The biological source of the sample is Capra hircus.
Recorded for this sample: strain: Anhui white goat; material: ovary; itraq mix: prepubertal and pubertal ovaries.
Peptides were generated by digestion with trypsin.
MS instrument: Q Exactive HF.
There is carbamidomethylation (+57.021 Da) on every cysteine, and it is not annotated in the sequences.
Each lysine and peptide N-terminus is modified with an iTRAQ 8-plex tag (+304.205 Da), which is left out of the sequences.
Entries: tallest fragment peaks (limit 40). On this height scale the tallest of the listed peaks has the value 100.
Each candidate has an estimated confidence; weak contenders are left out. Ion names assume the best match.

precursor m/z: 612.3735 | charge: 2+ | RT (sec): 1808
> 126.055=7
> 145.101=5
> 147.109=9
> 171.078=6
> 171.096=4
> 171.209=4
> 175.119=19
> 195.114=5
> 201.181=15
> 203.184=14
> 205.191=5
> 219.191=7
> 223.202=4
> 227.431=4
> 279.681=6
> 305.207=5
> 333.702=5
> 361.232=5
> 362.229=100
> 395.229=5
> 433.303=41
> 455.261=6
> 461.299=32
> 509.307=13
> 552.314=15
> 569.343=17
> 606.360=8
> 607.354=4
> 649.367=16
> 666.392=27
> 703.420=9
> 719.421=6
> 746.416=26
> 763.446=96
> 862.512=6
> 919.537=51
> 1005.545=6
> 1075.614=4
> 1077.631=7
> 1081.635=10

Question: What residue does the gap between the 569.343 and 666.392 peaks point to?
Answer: Gap of 97.049 observed, consistent with residue mass 97.053 for proline (P).

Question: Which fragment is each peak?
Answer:
175.119,y1
569.343,y5
666.392,y6
333.702,y6++
763.446,y7
862.512,y8
362.229,b1
461.299,b2
455.261,y4-NH3
552.314,y5-NH3
649.367,y6-NH3
746.416,y7-NH3
433.303,a2
195.114,PP internal
395.229,PPTV internal

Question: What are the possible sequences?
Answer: GVPPPPTVR, probability 0.98

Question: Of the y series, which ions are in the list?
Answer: y1, y5, y6, y7 and y8.